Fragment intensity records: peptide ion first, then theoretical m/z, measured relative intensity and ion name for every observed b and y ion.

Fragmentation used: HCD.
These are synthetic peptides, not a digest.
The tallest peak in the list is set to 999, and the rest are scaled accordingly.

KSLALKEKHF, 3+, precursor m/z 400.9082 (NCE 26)
166.086 220 y1+
280.645 20 y4++
303.145 220 y2+
329.218 10 b3+
344.692 60 y5++
400.255 70 b4+
401.235 989 y6++
431.240 50 y3+
436.753 110 y7++
449.790 80 b8++
493.295 160 y8++
513.340 70 b5+
518.319 70 b9++
536.811 999 y9++
560.283 170 y4+
688.378 120 y5+
770.477 60 b7+
801.462 50 y6+
872.499 60 y7+
898.572 40 b8+

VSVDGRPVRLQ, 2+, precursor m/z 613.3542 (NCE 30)
147.076 200 y1+
187.108 70 b2+
260.160 30 y2+
401.203 40 b4+
413.256 999 y7++
416.262 10 y3+
470.770 30 y8++
483.778 130 b9++
520.304 20 y9++
540.320 70 b10++
563.820 50 y10++
612.383 190 y5+
614.326 70 b6+
810.447 10 b8+

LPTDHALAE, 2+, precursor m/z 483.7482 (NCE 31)
148.060 769 y1+
211.144 100 b2+
219.098 679 y2+
282.642 100 b5++
318.161 480 b6++
374.703 70 b7++
427.206 480 y8++
540.278 80 y5+
564.278 150 b5+
635.315 999 b6+
748.399 190 b7+
756.352 250 y7+
819.436 120 b8+
853.405 380 y8+

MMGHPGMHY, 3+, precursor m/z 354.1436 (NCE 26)
182.081 210 y1+
229.088 20 b4++
263.088 10 b2+
302.631 340 y5++
319.140 200 y2+
371.160 220 y6++
399.671 230 y7++
450.181 30 y3+
457.169 20 b4+
465.191 619 y8++
507.202 130 y4+
604.255 999 y5+
611.243 70 b6+
741.314 10 y6+
742.283 20 b7+
798.335 60 y7+

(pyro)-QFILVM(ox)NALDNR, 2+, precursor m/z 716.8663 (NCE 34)
175.119 90 y1+
259.108 40 b2+
289.162 709 y2+
372.192 999 b3+
404.189 270 y3+
425.198 90 y7++
474.732 60 y8++
485.276 500 b4+
517.273 270 y4+
531.274 20 y9++
584.344 110 b5+
588.310 220 y5+
702.353 599 y6+
731.380 10 b6+
849.388 809 y7+
916.460 50 b8+
948.457 410 y8+
1061.541 130 y9+

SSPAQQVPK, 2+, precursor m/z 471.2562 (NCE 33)
147.113 270 y1+
175.071 190 b2+
244.166 619 y2+
343.161 80 b4+
343.234 70 y3+
384.224 999 y7++
599.351 250 y5+
670.388 470 y6+
767.441 300 y7+

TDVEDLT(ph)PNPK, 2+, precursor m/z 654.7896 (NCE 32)
147.113 310 y1+
217.082 999 b2+
244.166 500 y2+
316.150 260 b3+
455.261 819 y4+
636.275 210 y5+
749.359 230 y6+
864.386 380 y7+
993.429 450 y8+
1092.497 210 y9+

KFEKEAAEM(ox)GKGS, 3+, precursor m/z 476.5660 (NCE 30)
106.050 136 y1+
163.071 257 y2+
248.115 45 y5++
276.171 45 b2+
291.166 106 y3+
312.637 76 y6++
331.679 76 b5++
348.188 348 y4+
367.198 151 b6++
383.674 30 y8++
402.716 91 b7++
405.213 212 b3+
467.237 76 b8++
495.223 424 y5+
512.242 287 y10++
533.308 91 b4+
540.755 45 b9++
569.266 121 b10++
576.764 287 y11++
624.266 257 y6+
633.313 91 b11++
650.298 999 y12++
661.824 15 b12++
695.303 212 y7+
733.388 76 b6+
766.340 166 y8+
804.425 61 b7+
895.383 136 y9+
933.468 30 b8+
1023.478 45 y10+
1137.525 30 b10+

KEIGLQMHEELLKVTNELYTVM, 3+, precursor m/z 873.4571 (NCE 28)
150.058 486 y1+
249.127 918 y2+
350.174 216 y3+
371.229 108 b3+
469.250 81 b8++
513.238 108 y4+
533.771 135 b9++
598.292 162 b10++
654.834 243 b11++
669.393 54 b6+
711.376 378 b12++
775.424 324 b13++
824.958 297 b14++
875.482 216 b15++
932.503 108 b16++
937.492 108 b8+
997.025 459 b17++
1053.567 999 b18++
1135.099 756 b19++
1185.622 594 b20++
1235.156 162 b21++

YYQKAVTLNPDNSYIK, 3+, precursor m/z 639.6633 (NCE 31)
147.113 160 y1+
260.197 80 y2+
327.134 130 b2+
418.711 390 y7++
423.260 20 y3+
455.193 30 b3+
510.292 30 y4+
583.287 30 b4+
624.335 140 y5+
654.325 70 b5+
739.362 160 y6+
753.393 120 b6+
836.415 999 y7+
854.441 190 b7+
950.458 230 y8+
967.525 60 b8+
1063.542 30 y9+
1081.568 30 b9+

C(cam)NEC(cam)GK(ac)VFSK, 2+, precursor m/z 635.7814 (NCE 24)
147.113 260 y1+
234.145 559 y2+
275.081 629 b2+
381.213 949 y3+
404.123 609 b3+
480.282 470 y4+
498.745 50 y8++
555.766 60 y9++
564.154 180 b4+
621.176 50 b5+
650.387 160 y5+
707.409 749 y6+
791.281 160 b6+
867.439 989 y7+
890.349 200 b7+
996.482 999 y8+
1037.418 130 b8+
1110.525 170 y9+